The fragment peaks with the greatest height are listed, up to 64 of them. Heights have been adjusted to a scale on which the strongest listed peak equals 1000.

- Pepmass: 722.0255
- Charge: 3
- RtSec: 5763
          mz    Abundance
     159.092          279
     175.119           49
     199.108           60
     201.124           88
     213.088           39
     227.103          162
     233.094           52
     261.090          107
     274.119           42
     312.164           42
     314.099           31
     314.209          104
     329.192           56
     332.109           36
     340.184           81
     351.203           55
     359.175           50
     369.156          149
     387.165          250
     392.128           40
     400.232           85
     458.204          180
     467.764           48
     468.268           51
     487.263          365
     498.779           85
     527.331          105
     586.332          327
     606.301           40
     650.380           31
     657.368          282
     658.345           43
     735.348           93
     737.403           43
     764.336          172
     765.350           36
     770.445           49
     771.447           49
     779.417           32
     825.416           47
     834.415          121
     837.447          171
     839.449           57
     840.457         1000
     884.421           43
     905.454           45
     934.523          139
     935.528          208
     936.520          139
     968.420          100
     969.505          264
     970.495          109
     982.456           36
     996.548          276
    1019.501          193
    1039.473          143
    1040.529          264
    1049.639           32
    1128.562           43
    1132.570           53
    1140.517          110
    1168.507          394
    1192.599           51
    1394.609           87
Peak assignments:
mz,ion
1168.507,b(10)
487.263,y(5)
586.332,y(6)
657.368,y(7)
996.548,y(10)
764.336,b(6)
1039.473,b(9)
1140.517,a(10)
968.420,b(8)
1394.609,b(12)
498.779,y(10)++
400.232,y(4)
340.184,internal-PEL
329.192,y(3)
175.119,y(1)
770.445,y(8)
312.164,y(3)-NH3
Best candidate: RAFMEEFGAEPELAVSAPGR (prob. 0.99)
PTMs: none | Precursor error: +5.9 ppm | Matched intensity: 34% | Bonds covered: 11 of 19 | Source protein: Galactokinase (Galk1, Q9R0N0) | Location: 18-37 | Protein's organism: Mus musculus | Neutral mass: 2163.055 Da | Residues whose order the peaks leave open: R1-E6, F7-G8, P11-E12, P18-G19

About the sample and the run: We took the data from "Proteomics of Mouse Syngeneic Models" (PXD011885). Biological source: Mus musculus. Experimental condition: strain: 4T1; tumor type: breast cancer; extract: membrane-enriched fraction. Digested with trypsin. Tandem mass spectra were obtained on Q Exactive by means of HCD fragmentation.